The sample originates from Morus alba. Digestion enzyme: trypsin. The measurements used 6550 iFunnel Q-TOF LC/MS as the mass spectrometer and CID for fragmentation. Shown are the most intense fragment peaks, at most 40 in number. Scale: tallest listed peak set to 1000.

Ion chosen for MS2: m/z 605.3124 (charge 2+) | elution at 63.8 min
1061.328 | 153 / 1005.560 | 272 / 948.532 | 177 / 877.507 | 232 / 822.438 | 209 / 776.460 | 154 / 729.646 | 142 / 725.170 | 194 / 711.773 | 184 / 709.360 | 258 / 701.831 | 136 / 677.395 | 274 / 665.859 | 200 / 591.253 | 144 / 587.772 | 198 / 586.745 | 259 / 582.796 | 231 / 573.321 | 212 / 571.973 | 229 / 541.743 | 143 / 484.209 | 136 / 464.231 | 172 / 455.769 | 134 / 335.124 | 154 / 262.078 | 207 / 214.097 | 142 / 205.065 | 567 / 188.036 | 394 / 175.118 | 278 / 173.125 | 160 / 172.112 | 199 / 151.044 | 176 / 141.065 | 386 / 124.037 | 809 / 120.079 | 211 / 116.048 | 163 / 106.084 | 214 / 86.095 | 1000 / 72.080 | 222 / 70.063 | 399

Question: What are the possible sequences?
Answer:
#1 GM(ox)GATVELLFR (90%)

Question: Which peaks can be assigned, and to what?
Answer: immonium V = 72.08; immonium L/I = 86.10; immonium F = 120.08; b2-CH4SO+ = 141.07; y1+ = 175.12; b2+ = 205.07; y5+ = 677.40; y6+ = 776.46; y7+ = 877.51; y8+ = 948.53; y9+ = 1005.56